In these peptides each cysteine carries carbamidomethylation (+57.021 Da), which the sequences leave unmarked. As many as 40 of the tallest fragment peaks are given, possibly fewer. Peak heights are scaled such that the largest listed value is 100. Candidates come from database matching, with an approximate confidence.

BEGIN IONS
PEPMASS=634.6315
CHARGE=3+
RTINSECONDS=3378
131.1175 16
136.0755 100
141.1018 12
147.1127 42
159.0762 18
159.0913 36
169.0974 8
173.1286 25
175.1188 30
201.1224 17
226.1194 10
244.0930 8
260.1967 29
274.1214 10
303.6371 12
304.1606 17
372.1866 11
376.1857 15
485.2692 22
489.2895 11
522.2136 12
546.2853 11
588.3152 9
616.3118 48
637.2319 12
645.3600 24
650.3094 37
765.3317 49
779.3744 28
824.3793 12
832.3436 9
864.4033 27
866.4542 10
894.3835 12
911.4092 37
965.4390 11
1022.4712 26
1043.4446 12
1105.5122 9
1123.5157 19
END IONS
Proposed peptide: KGADIMYTGTVDCWR[+0.9840]K
Confidence: 90%
PTMs: citrullination on R15
Molecular formula: C82H128N22O26S2
Calculated mass: 1900.8812 Da
Precursor mass error: -4.5 ppm
Share of listed intensity explained: 64%
Backbone bonds with an ion: 10 of 15
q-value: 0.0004
Precursor neutral mass: 1900.873 Da
Order taken from the database: K1-D4, C13-R15
Annotation:
136.0755 → Y immonium
147.1127 → y1
159.0762 → internal TG
159.0913 → W immonium
169.0974 → b2-NH3
173.1286 → internal TV-CO
201.1224 → internal TV
244.0930 → internal GAD
372.1866 → b4
485.2692 → b5
588.3152 → a6
616.3118 → b6
650.3094 → y4
765.3317 → y5
779.3744 → b7
864.4033 → y6
965.4390 → y7
1022.4712 → y8
1105.5122 → y9-H2O
1123.5157 → y9

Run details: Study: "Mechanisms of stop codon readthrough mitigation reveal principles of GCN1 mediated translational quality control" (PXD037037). The study's record names Caenorhabditis elegans and Homo sapiens. The peptides come from proteins digested with trypsin. Instrument: Q Exactive HF; fragmentation: HCD.